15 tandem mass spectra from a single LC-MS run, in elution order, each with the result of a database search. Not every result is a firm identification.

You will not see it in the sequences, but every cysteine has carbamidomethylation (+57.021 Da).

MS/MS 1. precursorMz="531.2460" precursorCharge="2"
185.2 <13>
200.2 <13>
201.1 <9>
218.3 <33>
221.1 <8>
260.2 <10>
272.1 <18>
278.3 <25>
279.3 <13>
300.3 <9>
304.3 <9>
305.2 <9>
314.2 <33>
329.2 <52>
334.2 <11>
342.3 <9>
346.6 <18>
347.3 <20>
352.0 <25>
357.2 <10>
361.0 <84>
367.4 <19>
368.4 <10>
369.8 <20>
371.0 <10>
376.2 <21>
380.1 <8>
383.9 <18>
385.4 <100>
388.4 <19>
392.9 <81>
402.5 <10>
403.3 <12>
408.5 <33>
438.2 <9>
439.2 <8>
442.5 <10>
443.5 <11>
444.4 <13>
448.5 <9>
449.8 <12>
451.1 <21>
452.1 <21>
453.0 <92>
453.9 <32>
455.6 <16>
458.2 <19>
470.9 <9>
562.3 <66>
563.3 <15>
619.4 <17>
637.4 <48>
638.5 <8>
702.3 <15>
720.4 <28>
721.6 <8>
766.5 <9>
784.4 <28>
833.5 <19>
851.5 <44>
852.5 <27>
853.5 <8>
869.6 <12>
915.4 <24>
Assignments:
278.3: y2 +MK
562.3: y4 +HM[+15.9949]
833.5: y6 +RD
385.4: b3 +IDR
637.4: b5 +DH
784.4: b6 +M[+15.9949]
392.9: b6^2
915.4: b7 +M
260.2: y2-H2O
367.4: b3-H2O
619.4: b5-H2O
563.3: y4+i
638.5: b5+i
Best hit: IDRDHM[+15.9949]MK (prob. 95%)

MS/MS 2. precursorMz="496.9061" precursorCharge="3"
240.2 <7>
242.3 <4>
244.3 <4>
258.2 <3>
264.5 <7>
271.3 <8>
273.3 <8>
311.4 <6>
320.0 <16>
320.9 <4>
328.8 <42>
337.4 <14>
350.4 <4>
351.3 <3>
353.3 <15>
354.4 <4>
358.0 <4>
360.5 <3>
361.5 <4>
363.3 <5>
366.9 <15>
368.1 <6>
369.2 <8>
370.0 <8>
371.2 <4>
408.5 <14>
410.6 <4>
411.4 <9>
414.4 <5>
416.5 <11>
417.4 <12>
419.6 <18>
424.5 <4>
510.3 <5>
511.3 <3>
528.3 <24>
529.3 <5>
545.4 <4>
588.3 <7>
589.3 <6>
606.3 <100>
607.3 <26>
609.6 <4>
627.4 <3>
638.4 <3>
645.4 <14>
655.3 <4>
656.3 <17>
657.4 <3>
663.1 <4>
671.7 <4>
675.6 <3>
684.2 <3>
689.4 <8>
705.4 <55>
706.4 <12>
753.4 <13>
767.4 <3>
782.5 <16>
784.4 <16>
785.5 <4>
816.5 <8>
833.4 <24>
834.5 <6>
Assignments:
363.3: y3 +SEK
606.3: y5 +EN
705.4: y6 +V
353.3: y6^2
833.4: y7 +Q
417.4: y7^2
271.3: b2 +NR
528.3: b4 +QE
656.3: b5 +Q
328.8: b5^2
784.4: b6 +Q
258.2: y2-H2O
588.3: y5-H2O
408.5: y7-H2O^2
510.3: b4-H2O
529.3: b4+i
657.4: b5+i
706.4: y6+i
785.5: b6+i
834.5: y7+i
Best hit: NRQEQQVENSEK (prob. 99%)

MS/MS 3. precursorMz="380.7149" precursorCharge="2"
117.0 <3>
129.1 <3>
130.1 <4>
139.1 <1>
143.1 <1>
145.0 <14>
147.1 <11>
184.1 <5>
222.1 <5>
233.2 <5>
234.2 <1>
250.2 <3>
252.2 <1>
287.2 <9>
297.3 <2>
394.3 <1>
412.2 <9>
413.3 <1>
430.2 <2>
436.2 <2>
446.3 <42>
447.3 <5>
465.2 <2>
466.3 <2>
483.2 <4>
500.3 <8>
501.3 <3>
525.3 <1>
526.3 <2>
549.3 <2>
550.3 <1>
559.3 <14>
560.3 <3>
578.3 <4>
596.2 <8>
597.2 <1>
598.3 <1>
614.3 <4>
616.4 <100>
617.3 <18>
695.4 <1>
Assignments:
147.1: y1 +K
446.3: y4 +DAL
559.3: y5 +I
616.4: y6 +G
145.0: b2 +GS
430.2: b5 +GID
501.3: b6 +A
614.3: b7 +L
129.1: y1-H2O
130.1: y1-NH3
184.1: b3-H2O
412.2: b5-H2O
483.2: b6-H2O
596.2: b7-H2O
117.0: a2
287.2: a4
413.3: b5-H2O+i
447.3: y4+i
560.3: y5+i
597.2: b7-H2O+i
617.3: y6+i
Best hit: GSGIDALK (prob. 99%)

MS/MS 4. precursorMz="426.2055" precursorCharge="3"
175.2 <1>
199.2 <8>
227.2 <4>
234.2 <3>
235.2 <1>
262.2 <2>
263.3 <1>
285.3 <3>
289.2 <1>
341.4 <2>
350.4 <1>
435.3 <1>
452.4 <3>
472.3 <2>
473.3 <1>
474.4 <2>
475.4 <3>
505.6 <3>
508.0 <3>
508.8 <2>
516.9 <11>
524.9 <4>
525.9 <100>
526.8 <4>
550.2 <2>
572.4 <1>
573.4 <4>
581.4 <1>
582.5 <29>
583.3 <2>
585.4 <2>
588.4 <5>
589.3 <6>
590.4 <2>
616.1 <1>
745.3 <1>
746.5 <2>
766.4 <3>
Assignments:
766.4: y6
452.4: y7^2 +H
525.9: y8^2 +F
582.5: y9^2 +I
227.2: b2 +II
516.9: y8-H2O^2
573.4: y9-H2O^2
199.2: a2
Best hit: IIFHSEDEMR (prob. 99%)

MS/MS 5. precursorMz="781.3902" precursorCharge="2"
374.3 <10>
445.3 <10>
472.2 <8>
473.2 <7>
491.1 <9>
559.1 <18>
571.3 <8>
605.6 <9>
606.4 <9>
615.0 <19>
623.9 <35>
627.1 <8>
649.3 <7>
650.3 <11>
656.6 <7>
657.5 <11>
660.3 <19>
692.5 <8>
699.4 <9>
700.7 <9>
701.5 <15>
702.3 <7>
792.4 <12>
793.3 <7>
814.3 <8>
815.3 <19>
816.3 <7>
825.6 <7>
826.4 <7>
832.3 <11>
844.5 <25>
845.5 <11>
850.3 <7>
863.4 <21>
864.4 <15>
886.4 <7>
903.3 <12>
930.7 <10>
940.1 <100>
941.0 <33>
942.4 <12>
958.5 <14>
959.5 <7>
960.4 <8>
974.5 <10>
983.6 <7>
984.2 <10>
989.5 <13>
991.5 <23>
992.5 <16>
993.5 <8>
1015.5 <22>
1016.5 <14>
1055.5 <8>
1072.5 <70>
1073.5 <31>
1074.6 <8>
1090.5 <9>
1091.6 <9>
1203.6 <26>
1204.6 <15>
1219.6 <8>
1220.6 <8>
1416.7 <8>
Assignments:
792.4: y7
863.4: y8 +A
991.5: y9 +Q
1090.5: y10 +V
1219.6: y11 +E
472.2: b4
571.3: b5 +V
699.4: b6 +Q
445.3: y4-NH3
974.5: y9-NH3
1072.5: a10 or y10-H2O
793.3: y7+i
864.4: y8+i
992.5: y9+i
Best hit: TLQEVQAENSDLSK (prob. 90%)

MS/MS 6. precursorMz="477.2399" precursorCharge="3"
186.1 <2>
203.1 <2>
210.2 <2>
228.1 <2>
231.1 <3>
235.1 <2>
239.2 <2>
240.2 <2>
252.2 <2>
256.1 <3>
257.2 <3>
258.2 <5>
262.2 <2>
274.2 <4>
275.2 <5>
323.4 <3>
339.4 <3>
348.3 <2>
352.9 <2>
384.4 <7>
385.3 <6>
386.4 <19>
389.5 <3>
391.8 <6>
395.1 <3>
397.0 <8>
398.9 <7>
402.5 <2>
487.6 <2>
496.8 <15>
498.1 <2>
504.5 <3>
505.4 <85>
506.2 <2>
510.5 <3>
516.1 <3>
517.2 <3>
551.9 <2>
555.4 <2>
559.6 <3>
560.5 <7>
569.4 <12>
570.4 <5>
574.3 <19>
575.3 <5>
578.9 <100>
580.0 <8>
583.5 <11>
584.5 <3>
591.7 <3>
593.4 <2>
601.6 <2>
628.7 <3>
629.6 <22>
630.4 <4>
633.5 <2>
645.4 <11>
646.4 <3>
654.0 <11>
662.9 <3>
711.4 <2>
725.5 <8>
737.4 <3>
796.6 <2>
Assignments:
275.2: y2 +QK
574.3: y5 +GLE
645.4: y6 +A
505.4: y9^2 +INH
578.9: y10^2 +F
629.6: y11^2 +T
274.2: b3 +DGT
569.4: b11-H2O^2
386.4: y10^3 or y3-H2O
575.3: y5+i
646.4: y6+i
Best hit: DGTFINHAGLEQK (prob. 99%)

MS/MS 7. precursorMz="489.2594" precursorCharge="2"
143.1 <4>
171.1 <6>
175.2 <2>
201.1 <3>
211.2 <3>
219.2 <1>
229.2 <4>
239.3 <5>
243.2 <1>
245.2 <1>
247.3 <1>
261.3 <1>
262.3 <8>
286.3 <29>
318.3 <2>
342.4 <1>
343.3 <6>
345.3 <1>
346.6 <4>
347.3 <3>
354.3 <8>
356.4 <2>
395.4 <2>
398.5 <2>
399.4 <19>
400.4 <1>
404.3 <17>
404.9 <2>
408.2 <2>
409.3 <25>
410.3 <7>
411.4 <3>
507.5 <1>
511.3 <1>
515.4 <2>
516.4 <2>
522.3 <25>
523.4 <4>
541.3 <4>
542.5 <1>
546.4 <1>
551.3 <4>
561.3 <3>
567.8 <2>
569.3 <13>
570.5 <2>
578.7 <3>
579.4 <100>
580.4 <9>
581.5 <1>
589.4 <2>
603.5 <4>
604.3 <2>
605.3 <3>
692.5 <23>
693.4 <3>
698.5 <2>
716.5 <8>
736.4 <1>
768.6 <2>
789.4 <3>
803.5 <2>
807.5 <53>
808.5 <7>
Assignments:
175.2: y1 +R
262.3: y2 +S
409.3: y3 +M[+15.9949]
522.3: y4 +L
579.4: y5 +G
692.5: y6 +L
807.5: y7 +D
404.3: y7^2
171.1: b2 +GI
286.3: b3 +D
399.4: b4 +L
569.3: b6 +GL
716.5: b7 +M[+15.9949]
803.5: b8 +S
561.3: y5-H2O
789.4: y7-H2O
551.3: b6-H2O
143.1: a2
400.4: b4+i
410.3: y3+i
523.4: y4+i
570.5: b6+i
580.4: y5+i
693.4: y6+i
808.5: y7+i
Best hit: GIDLGLM[+15.9949]SR (prob. 99%)

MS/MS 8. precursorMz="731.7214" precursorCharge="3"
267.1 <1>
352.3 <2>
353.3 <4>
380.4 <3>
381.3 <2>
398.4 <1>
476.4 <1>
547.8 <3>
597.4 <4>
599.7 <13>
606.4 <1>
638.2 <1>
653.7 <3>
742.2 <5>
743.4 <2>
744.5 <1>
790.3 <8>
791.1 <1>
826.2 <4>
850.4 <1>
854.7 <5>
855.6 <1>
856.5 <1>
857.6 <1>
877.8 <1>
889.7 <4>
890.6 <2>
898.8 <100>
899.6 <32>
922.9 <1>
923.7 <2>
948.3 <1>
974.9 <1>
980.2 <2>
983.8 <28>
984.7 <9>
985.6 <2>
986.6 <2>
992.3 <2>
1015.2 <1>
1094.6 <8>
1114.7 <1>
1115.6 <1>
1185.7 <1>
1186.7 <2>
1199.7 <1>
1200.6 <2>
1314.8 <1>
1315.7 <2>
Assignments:
597.4: y5
742.2: y13^2
898.8: y16^2 +PSE
599.7: y16^3
983.8: y18^2 +GI
1094.6: y10-H2O
547.8: y10-H2O^2
889.7: y16-H2O^2
380.4: b4-H2O
854.7: b16-H2O^2
Best hit: QVGIPSELRTEGLTDEHIAK (prob. 90%)

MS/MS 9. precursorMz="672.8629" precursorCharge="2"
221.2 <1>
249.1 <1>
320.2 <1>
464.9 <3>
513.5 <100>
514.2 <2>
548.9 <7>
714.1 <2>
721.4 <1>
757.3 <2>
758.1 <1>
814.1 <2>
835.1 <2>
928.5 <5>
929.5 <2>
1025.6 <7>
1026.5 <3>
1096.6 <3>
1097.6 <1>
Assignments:
928.5: y8
464.9: y8^2
1025.6: y9 +P
513.5: y9^2
1096.6: y10 +A
548.9: y10^2
249.1: b2 +TF
320.2: b3 +A
514.2: b5 +PP
221.2: a2
929.5: y8+i
1026.5: y9+i
1097.6: y10+i
Best hit: TFAPPSEIQNLK (prob. 90%)

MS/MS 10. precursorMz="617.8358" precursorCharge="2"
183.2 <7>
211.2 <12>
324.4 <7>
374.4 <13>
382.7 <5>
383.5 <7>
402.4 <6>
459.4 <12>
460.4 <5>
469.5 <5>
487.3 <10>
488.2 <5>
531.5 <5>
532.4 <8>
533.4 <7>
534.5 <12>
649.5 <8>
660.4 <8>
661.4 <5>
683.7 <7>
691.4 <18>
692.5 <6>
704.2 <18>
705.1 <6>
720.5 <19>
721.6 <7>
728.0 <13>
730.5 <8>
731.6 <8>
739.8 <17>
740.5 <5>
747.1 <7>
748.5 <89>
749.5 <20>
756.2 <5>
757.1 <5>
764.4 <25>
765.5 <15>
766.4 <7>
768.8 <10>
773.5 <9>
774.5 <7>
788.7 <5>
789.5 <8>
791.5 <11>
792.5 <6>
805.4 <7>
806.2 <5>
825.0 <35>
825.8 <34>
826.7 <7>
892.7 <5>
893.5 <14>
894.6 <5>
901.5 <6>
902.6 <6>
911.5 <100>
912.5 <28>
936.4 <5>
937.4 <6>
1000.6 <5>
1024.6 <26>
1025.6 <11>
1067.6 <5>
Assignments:
402.4: y3 +NIR
533.4: y4 +M
691.4: y6 +TG
748.5: y7 +G
911.5: y8 +Y
1024.6: y9 +I
211.2: b2 +LP
324.4: b3 +I
487.3: b4 +Y
730.5: y7-H2O
893.5: y8-H2O
183.2: a2
459.4: a4
692.5: y6+i
749.5: y7+i
912.5: y8+i
1025.6: y9+i
Best hit: LPIYGTGMNIR (prob. 99%)

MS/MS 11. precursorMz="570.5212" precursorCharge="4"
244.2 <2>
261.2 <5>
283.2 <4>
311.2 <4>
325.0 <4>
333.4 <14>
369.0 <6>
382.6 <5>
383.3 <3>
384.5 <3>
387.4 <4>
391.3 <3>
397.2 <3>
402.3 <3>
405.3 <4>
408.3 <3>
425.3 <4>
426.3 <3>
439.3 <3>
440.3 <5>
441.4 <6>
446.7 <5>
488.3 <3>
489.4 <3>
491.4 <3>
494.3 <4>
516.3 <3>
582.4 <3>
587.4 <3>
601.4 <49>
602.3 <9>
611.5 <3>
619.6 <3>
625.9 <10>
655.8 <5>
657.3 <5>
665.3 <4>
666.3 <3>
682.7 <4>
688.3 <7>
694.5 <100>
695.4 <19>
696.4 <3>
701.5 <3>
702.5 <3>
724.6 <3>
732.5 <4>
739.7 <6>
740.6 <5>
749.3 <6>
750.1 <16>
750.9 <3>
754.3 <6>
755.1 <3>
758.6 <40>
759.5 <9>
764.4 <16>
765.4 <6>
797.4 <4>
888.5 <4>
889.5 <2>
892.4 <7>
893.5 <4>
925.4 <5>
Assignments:
657.3: y5
601.4: y10^2
694.5: y11^2 +W
758.6: y12^2 +Q
625.9: y15^3 +YPV
405.3: b3 +KFE
665.3: b5 +YP
333.4: b5^2
764.4: b6 +V
892.4: b7 +Q
765.4: b6+i
893.5: b7+i
Best hit: KFEYPVQWGIDMQSEHER (prob. 99%)

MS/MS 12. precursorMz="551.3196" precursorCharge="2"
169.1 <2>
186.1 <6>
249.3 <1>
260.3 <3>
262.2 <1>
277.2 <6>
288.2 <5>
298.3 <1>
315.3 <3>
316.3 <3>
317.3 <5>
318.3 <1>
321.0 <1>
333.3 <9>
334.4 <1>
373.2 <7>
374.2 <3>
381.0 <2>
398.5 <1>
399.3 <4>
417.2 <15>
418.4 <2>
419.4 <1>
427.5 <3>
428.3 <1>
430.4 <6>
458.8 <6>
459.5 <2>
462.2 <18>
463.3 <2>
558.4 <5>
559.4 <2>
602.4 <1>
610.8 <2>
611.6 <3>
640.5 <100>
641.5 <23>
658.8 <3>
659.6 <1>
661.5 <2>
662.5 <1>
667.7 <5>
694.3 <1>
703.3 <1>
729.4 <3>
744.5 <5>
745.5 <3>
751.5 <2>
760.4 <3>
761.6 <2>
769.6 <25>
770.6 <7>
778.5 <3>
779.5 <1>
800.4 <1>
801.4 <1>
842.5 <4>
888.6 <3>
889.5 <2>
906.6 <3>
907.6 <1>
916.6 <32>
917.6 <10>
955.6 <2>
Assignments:
260.3: y2 +LK
640.5: y6
769.6: y7 +E
916.6: y8 +F
458.8: y8^2
186.1: b2 +AN
333.3: b3 +F
462.2: b4 +E
729.4: b7 +PGL
842.5: b8 +I
955.6: b9 +L
751.5: y7-H2O
315.3: b3-H2O
463.3: b4+i
641.5: y6+i
770.6: y7+i
917.6: y8+i
Best hit: ANFEPGLILK (prob. 99%)

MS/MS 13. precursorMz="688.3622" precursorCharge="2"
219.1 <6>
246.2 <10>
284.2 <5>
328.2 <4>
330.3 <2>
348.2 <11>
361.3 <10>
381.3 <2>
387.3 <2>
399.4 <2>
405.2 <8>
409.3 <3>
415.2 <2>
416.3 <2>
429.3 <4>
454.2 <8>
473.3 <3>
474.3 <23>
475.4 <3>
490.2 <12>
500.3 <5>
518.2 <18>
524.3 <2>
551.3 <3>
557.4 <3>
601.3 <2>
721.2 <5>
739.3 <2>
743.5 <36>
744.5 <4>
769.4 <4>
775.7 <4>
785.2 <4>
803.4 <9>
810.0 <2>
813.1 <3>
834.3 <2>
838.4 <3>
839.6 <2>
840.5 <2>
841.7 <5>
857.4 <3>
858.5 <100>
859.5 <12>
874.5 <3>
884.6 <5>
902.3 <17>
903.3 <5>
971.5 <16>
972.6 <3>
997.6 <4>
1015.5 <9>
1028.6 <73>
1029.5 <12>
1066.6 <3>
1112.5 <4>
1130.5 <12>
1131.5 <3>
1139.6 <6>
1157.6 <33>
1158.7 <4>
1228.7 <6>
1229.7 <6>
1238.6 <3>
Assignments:
246.2: y2 +VK
361.3: y3 +D
474.3: y4 +L
743.5: y7 +GLV
858.5: y8 +D
971.5: y9 +I
1028.6: y10 +G
1157.6: y11 +E
1228.7: y12 +A
219.1: b2 +M[+15.9949]A
348.2: b3 +E
405.2: b4 +G
518.2: b5 +I
803.4: b8 +DGL
902.3: b9 +V
1015.5: b10 +L
1130.5: b11 +D
1229.7: b12 +V
840.5: y8-H2O
1139.6: y11-H2O
330.3: b3-H2O
500.3: b5-H2O
884.6: b9-H2O
997.6: b10-H2O
1112.5: b11-H2O
490.2: a5
874.5: a9
475.4: y4+i
744.5: y7+i
859.5: y8+i
903.3: b9+i
972.6: y9+i
1029.5: y10+i
1131.5: b11+i
1158.7: y11+i
Best hit: M[+15.9949]AEGIDGLVLDVK (prob. 99%)

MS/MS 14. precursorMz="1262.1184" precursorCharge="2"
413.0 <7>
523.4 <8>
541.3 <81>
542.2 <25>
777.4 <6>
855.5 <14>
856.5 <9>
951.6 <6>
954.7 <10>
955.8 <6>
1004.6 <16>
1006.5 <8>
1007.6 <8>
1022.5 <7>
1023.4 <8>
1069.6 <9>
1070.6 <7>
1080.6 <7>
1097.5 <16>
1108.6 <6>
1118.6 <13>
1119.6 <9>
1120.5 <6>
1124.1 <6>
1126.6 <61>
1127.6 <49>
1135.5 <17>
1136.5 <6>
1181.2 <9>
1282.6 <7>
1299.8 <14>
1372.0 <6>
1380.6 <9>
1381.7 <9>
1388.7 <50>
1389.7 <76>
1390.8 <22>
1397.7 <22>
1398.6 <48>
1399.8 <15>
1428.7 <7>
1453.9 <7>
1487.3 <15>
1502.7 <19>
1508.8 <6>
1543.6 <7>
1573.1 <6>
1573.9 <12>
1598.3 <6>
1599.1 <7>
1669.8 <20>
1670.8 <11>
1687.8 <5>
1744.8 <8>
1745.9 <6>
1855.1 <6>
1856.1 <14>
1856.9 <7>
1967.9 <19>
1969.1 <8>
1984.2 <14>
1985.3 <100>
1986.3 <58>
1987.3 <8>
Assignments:
541.3: y5
855.5: y7 +WQ
954.7: y8 +V
1069.6: y9 +D
1126.6: y10 +G
1388.7: y12 +YV
951.6: b8
1022.5: b9 +A
1135.5: b10 +I
1397.7: b12 +YV
523.4: y5-H2O
1108.6: y10-H2O
1669.8: y15-NH3
1004.6: b9-H2O
1118.6: b10-NH3
1380.6: b12-NH3
542.2: y5+i
856.5: y7+i
955.8: y8+i
1070.6: y9+i
1119.6: b10-NH3+i
1127.6: y10+i
1136.5: b10+i
1381.7: b12-NH3+i
1670.8: y15-NH3+i
Best hit: EVQFFEGNAIYVGDVWQPPAEK (prob. 90%)

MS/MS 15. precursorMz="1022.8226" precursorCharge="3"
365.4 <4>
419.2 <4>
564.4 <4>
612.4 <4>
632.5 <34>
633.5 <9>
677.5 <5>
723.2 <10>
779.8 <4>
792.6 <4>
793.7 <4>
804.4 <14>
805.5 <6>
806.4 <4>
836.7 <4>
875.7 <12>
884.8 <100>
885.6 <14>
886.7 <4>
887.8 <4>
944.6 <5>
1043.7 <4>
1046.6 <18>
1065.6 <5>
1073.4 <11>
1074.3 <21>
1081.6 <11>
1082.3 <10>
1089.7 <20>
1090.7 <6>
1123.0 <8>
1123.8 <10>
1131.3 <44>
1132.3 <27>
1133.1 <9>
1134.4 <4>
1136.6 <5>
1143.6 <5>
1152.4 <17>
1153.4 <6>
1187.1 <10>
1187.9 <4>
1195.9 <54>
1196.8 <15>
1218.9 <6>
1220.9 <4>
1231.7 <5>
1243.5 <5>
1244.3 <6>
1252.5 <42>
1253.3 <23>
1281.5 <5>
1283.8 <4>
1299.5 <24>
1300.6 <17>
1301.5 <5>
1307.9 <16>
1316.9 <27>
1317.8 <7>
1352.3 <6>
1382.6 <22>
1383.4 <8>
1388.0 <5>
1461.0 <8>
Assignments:
365.4: y3 +AFK
632.5: y6 +PAV
804.4: y8 +GD
1089.7: y11 +IAT
1220.9: y12 +M
723.2: y14^2 +HS
779.8: y15^2 +L
884.8: y17^2 +PL
1131.3: y21^2
1195.9: y22^2 +E
1252.5: y23^2 +L
1316.9: y24^2 +E
1382.6: y25^2 +M
564.4: b5
677.5: b6 +L
1152.4: b10
1299.5: b11 +F
1461.0: b27^2
875.7: y17-H2O^2
1281.5: b11-H2O
1073.4: y20^2 or b19-NH3^2
1081.6: b9 or b19^2
1307.9: y13 or y24-H2O^2
633.5: y6+i
805.5: y8+i
1090.7: y11+i
1153.4: b10+i
1300.6: b11+i
Best hit: GVM[+15.9949]MELEDCAFPLLHSMIATGDPAVAFK (prob. 65%); GVMM[+15.9949]ELEDCAFPLLHSMIATGDPAVAFK (prob. 35%)
Localization is not certain.

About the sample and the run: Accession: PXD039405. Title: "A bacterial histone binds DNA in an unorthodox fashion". Digestion: trypsin. Dissociation method: CID. Fragments were measured at unit resolution, so match them within 0.5 m/z.